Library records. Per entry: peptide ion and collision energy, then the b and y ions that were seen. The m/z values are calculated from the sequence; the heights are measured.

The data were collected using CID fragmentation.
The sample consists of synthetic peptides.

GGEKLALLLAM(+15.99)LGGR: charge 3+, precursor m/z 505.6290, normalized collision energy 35
175.119 2 y1
232.140 14 y2
275.144 7 y5++
278.658 1 b6++
289.162 74 y3
310.663 24 y6++
335.200 2 b7++
367.205 42 y7++
372.188 3 b4
391.742 19 b8++
402.246 38 y4
423.747 14 y8++
448.284 77 b9++
480.289 5 y9++
483.803 42 b10++
485.272 6 b5
549.281 61 y5
556.309 6 b6
557.320 74 b11++
613.862 100 b12++
620.318 75 y6
642.373 33 b13++
669.393 26 b7
670.884 9 b14++
733.403 21 y7
782.477 63 b8
895.561 19 b9
966.598 3 b10
1113.634 3 b11

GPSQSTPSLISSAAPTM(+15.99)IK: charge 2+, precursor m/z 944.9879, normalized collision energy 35
370.172 3 b4
407.232 1 y3
558.252 7 b6
605.333 30 y5
666.366 1 y13++
676.370 14 y6
747.407 5 y7
824.435 2 y16++
834.439 10 y8
855.421 5 b9
867.951 1 y17++
916.477 2 y18++
921.471 36 y9
968.505 7 b10
1034.555 19 y10
1055.537 3 b11
1142.569 2 b12
1147.639 4 y11
1213.606 6 b13
1234.671 4 y12
1284.643 19 b14
1331.724 100 y13
1432.772 13 y14
1519.804 12 y15
1629.779 1 b17
1742.863 3 b18

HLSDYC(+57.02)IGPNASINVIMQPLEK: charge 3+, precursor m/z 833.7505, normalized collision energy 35
243.650 2 y4++
276.155 4 y2
308.640 3 b5++
373.199 2 y6++
388.655 3 b6++
389.239 4 y3
429.741 3 y7++
445.197 3 b7++
453.209 3 b4
473.708 1 b8++
486.292 59 y4
522.234 2 b9++
536.297 2 y9++
579.256 5 b10++
614.351 34 y5
616.273 5 b5
636.355 6 y11++
658.290 18 b12++
671.874 4 y12++
714.832 7 b13++
728.895 9 y13++
745.391 53 y6
771.854 16 b14++
776.303 15 b6
777.421 17 y14++
805.932 24 y15++
821.388 100 b15++
858.475 55 y7
862.474 6 y16++
877.930 59 b16++
889.387 19 b7
942.490 10 y17++
943.450 16 b17++
946.409 9 b8
957.544 18 y8
1007.480 94 b18++
1024.021 6 y18++
1043.462 7 b9
1056.006 3 b19++
1071.587 31 y9
1081.535 2 y19++
1112.548 9 b20++
1125.051 3 y20++
1157.504 3 b10
1177.069 17 b21++
1181.593 3 y21++
1184.671 4 y10
1228.542 5 b11
1271.703 4 y11
1315.574 5 b12
1342.740 3 y12
1428.658 6 b13
1542.701 2 b14